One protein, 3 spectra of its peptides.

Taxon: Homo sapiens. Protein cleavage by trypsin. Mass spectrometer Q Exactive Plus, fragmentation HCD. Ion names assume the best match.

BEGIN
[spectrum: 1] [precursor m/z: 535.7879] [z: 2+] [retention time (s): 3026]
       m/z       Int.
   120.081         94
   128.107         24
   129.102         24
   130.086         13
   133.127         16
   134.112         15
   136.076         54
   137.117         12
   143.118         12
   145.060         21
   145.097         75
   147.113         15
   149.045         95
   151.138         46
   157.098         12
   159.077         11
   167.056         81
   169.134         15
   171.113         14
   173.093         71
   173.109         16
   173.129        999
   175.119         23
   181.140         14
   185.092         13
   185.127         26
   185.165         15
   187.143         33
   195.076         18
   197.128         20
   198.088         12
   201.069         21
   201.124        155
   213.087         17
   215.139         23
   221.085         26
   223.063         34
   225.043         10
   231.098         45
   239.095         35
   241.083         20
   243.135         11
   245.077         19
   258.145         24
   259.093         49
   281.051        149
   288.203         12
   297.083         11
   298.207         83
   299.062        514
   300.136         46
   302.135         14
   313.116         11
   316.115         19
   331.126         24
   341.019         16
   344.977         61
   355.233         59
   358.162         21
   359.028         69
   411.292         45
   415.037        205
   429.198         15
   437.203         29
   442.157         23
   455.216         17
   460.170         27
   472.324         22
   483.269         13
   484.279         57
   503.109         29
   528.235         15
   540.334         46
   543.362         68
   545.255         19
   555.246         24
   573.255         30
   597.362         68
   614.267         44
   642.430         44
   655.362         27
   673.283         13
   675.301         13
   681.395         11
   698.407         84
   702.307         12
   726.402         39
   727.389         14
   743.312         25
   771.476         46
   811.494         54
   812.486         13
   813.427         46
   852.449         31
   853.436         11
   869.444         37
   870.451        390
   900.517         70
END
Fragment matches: 120.081 is F immonium, 133.127 is y(1)-H2O, 134.112 is y(1)-NH3, 151.138 is y(1), 173.129 is a(2), 201.124 is b(2), 258.145 is b(3), 298.207 is y(2), 316.115 is internal ADE, 331.126 is internal GSAD, 358.162 is internal DEL, 411.292 is y(3), 429.198 is internal ADEL, 483.269 is y(9)-H2O^2+, 540.334 is y(4), 655.362 is y(5), 726.402 is y(6), 813.427 is y(7), 852.449 is y(8)-H2O, 870.451 is y(8)
Candidate peptides:
#1 SLGSADELFK[Label:2H(4)], 99%

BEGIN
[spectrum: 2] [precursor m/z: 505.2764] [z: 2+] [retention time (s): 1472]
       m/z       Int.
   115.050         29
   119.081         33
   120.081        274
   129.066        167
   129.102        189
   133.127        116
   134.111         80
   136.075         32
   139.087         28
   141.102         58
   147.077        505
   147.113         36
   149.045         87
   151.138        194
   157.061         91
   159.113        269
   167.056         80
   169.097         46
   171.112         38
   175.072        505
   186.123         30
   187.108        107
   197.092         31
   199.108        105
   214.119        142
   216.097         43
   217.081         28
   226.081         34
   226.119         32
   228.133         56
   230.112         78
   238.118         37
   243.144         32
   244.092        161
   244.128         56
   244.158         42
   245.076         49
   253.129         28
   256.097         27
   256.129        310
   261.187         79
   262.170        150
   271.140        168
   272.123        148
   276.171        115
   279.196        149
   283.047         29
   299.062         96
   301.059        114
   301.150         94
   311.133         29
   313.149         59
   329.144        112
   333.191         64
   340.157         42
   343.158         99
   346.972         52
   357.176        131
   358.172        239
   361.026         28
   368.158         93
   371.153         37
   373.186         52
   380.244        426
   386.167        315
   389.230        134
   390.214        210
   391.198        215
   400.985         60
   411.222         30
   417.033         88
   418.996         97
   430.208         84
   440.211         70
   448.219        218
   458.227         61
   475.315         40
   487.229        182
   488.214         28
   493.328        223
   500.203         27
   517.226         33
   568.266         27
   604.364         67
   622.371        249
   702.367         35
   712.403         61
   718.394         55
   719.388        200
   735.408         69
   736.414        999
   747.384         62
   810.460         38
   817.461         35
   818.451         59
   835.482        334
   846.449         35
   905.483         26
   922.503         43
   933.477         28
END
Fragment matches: 133.127 is y(1)-H2O, 134.111 is y(1)-NH3, 147.077 is a(2), 151.138 is y(1), 157.061 is b(2)-H2O, 159.113 is internal SV-CO, 169.097 is internal SV-H2O, 175.072 is b(2), 186.123 is internal VN-CO, 187.108 is internal SV, 214.119 is internal VN, 216.097 is internal NE-CO, 226.081 is internal NE-H2O, 230.112 is internal TQ, 244.092 is internal NE, 256.129 is b(3)-H2O, 261.187 is y(2)-H2O, 262.170 is y(2)-NH3, 279.196 is y(2), 301.150 is internal SVN, 357.176 is internal NEL, 371.153 is b(4)-NH3, 380.244 is y(3), 458.227 is internal NELT, 475.315 is y(4)-H2O, 493.328 is y(4), 500.203 is b(5)-NH3, 517.226 is b(5), 604.364 is y(5)-H2O, 622.371 is y(5), 719.388 is y(6)-NH3, 736.414 is y(6), 818.451 is y(7)-NH3, 835.482 is y(7), 905.483 is y(8)-NH3
Candidate peptides:
#1 SSVNELTQK[Label:2H(4)], 99%

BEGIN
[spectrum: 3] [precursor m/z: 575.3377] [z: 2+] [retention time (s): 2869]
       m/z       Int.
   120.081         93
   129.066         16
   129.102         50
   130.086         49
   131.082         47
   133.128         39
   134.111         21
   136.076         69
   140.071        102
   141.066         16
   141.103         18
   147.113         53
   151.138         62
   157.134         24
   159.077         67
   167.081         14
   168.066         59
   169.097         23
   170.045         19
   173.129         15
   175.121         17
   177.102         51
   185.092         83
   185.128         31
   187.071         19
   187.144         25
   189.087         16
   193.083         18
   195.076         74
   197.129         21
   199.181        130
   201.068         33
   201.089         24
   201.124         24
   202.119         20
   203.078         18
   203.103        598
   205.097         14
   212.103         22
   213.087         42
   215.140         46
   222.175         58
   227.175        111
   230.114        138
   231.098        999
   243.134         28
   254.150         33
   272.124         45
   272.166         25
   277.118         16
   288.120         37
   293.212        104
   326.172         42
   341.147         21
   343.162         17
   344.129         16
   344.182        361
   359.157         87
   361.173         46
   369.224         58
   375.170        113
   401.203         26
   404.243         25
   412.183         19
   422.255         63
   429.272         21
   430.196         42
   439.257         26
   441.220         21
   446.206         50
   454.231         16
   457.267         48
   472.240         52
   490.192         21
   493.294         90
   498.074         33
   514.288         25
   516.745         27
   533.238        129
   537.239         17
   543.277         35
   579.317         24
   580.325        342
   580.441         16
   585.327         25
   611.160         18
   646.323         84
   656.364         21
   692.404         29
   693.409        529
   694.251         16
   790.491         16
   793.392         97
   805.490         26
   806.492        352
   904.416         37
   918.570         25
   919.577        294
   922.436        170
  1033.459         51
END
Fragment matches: 131.082 is internal SA-CO, 133.128 is y(1)-H2O, 134.111 is y(1)-NH3, 141.066 is internal SA-H2O, 151.138 is y(1), 159.077 is internal SA, 173.129 is internal LS-CO, 199.181 is internal LL-CO, 201.089 is internal AE, 201.124 is internal LS, 203.103 is a(2), 213.087 is b(2)-H2O, 215.140 is internal EL-CO, 222.175 is y(2), 227.175 is internal LL, 231.098 is b(2), 243.134 is internal EL, 272.124 is internal AEA, 288.120 is internal SAE, 293.212 is y(3), 326.172 is b(3)-H2O, 343.162 is internal AEAA, 344.182 is b(3), 359.157 is internal SAEA, 401.203 is internal LSAE, 404.243 is y(4)-H2O, 422.255 is y(4), 429.272 is a(4), 439.257 is b(4)-H2O, 457.267 is b(4), 493.294 is y(5), 580.325 is y(6), 693.409 is y(7), 806.492 is y(8), 919.577 is y(9)
Candidate peptides:
#1 TELLLSAEAAK[Label:2H(4)], 99%

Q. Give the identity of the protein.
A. Early endosome antigen 1 (EEA1, Q15075).

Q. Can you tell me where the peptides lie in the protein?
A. SLGSADELFK (49-58), SSVNELTQK (295-303), TELLLSAEAAK (648-658).

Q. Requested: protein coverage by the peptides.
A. 30 of its 1411 residues (2%).